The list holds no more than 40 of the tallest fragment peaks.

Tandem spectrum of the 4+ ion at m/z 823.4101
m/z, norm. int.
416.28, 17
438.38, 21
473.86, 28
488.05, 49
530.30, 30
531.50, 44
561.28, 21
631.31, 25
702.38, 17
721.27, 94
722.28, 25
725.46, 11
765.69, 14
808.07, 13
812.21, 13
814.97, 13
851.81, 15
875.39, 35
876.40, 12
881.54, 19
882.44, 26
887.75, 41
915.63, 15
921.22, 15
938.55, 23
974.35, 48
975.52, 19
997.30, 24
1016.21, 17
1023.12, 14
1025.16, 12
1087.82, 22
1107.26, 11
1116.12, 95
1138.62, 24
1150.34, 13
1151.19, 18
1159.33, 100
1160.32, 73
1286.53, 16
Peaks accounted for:
416.28,y3
530.30,y4
631.31,y5
702.38,y6
1159.33,y22^2
561.28,b3
721.27,b4
875.39,b6
438.38,b6^2
725.46,b12^2
938.55,b16^2
974.35,b17^2 or b7
722.28,b4 iso1
876.40,b6 iso1
Peptide call: (tmt)-EAMC(cam)PGVSGEDSSLLLATQVEGQATNLQR [90%]
Precursor mass error: -0.3 ppm; Explained intensity: 42%; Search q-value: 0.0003; Taxon: Homo sapiens; Residues the ladder does not order: E1-M3, P5-G6, S8-S12, S13-L16, A17-Q23, L27-R29

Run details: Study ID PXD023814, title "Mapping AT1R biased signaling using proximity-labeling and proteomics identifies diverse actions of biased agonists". Biological source: Homo sapiens. Recorded for this sample: material: cells (streptavidin-enriched proximity-labeled proteins); genotype: doxycycline-inducible AT1R-APEX overexpression; extract: biotin-streptavidin enrichment; method: TMT multiplexed labeling, Orbitrap. Proteins were digested with trypsin. Peptide fragmentation: CID. Fragments were measured at unit resolution, so match them within 0.5 m/z.